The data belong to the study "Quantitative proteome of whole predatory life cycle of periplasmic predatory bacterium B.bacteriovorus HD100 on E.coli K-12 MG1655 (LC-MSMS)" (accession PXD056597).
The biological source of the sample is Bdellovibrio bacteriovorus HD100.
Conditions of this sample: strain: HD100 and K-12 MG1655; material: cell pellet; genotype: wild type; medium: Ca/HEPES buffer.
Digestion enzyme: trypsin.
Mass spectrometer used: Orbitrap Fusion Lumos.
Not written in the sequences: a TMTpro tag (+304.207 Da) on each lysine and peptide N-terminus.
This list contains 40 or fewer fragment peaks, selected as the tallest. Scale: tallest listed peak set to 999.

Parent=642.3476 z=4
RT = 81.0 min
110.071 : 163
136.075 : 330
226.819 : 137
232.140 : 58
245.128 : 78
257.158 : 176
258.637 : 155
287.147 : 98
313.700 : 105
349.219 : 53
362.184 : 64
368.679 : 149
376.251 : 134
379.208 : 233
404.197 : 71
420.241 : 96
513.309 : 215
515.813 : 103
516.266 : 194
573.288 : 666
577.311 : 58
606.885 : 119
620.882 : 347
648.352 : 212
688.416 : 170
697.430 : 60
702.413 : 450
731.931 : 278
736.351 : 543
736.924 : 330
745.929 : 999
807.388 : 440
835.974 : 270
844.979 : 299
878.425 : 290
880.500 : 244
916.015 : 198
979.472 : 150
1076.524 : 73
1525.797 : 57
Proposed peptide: DLDLLRPIYSPTAAYGHFGR - confident
Modifications: only the fixed ones; Formula: C112[13C]7H181N29[15N]2O32; Protein: S-adenosylmethionine synthase (metK, Q6MPK2); Neutral mass: 2565.361 Da; Stretches of unproven order: L2-D3, L4-R6, P7-I8, G19-R20
Fragment annotation: imm(H) (110.071), imm(Y) (136.075), y2 (232.140), y4++ (258.637), y5++ (287.147), y3-NH3 (362.184), y6++ (368.679), y3 (379.208), y7++ (404.197), b1 (420.241), b6++ (515.813), y4 (516.266), y5 (573.288), b8++ (620.882), b3 (648.352), b9++ (702.413), y6 (736.351), b10-H2O++ (736.924), b10++ (745.929), y7 (807.388), b12-H2O++ (835.974), b12++ (844.979), y8 (878.425), b13++ (880.500), b14++ (916.015), y9 (979.472), y10 (1076.524)